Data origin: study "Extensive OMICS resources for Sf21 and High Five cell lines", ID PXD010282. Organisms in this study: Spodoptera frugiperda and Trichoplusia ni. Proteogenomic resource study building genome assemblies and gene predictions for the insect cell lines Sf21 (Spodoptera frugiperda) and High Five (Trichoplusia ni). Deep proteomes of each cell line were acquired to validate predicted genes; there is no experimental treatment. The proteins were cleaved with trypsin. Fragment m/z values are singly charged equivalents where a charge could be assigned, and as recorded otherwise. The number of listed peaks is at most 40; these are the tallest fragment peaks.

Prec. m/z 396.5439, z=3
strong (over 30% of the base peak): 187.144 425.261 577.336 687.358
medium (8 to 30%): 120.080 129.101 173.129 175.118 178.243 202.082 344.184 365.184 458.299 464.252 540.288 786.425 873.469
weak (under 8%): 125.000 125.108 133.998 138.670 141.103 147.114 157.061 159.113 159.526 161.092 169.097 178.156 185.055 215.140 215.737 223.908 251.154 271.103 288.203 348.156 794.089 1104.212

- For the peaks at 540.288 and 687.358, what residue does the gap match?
  The step is 147.070; phenylalanine (F) has residue mass 147.068 and matches it.

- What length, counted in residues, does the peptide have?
  10 residues in total.

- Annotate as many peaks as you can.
  y1+ +R 175.118, y2+ +L 288.203, y3+ +H 425.261, y4+ +N(+0.98) 540.288, y5+ +F 687.358, y5++ 344.184, y6+ +V 786.425, y7+ +S 873.469, a2+ 173.129, internal SN 202.082, imm(F) 120.080

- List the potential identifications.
  LSNSVFN(+0.98)HLR
Confidence: firm, 99%
Also possible: -